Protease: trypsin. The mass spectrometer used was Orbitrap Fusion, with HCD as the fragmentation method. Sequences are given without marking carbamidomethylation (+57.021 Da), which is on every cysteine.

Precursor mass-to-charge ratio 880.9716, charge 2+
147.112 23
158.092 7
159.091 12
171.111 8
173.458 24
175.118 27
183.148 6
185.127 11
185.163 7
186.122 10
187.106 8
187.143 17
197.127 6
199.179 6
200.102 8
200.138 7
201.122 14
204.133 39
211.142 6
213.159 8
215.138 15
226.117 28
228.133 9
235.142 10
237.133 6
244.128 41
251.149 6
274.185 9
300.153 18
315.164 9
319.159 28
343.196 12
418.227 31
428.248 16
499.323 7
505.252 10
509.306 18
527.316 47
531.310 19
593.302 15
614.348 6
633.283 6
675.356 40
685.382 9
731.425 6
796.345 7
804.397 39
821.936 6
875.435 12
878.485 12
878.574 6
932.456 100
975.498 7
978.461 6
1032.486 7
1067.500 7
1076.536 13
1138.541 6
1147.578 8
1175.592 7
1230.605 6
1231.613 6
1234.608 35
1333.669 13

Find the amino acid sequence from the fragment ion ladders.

The precursor has m/z 880.9716 and charge 2+, which gives a neutral mass of 1759.929 Da.

Reading the y ions from the C-terminus, with water plus a proton (19.018) as the start:
y1 147.112: +128.094 = K
y2 204.133: +57.021 = G
y3 319.159: +115.026 = D
y4 418.227: +99.068 = V
y5 531.310: +113.083 = L/I
y7 731.425: +200.115 = a gap (could be L/I + S, or T + V, in either order)
y9 975.498: +244.073 = a gap (could be D + E, or M(+15.99) + P, in either order)
y10 1076.536: +101.038 = T
y11 1147.578: +71.042 = A
y12 1234.608: +87.030 = S
y13 1333.669: +99.061 = V
Last y -> MH+ (whole peptide): 427.27 = an unread stretch

The b ions, taken from the N-terminus, build up from a proton (1.007):
b2 185.127: +184.120 = a gap (could be A + L/I, in either order)
b3 300.153: +115.026 = D
b4 428.248: +128.095 = K
b5 527.316: +99.068 = V
b6 614.348: +87.032 = S
b7 685.382: +71.034 = A
b 1230.605: +545.223 = an unread stretch

Reading, N- to C-terminus: {184.120}DKVSAT{244.073}{200.115}LVDGK (unresolved stretches are given as masses). Leu and Ile weigh the same, so both are written L.

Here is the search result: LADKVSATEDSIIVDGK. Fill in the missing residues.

LA weighs 184.121, for the gap of 184.120.
ED weighs 244.070, for the gap of 244.073.
SI weighs 200.116, for the gap of 200.115.
The whole peptide comes to 1759.920 Da, against 1759.929 measured.

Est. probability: 99%
Peaks accounted for:
y1	147.112
y2	204.133
y3	319.159
y4	418.227
y5	531.310
y7	731.425
y9	975.498
y10	1076.536
y11	1147.578
y12	1234.608
y13	1333.669
b2	185.127
b3	300.153
b4	428.248
b5	527.316
b6	614.348
b7	685.382
b12	1230.605
y2-18	186.122
y2-17	187.106
b5-18	509.306
a5	499.323
int(ADK)	315.164
int(DKV)	343.196
b12 iso1	1231.613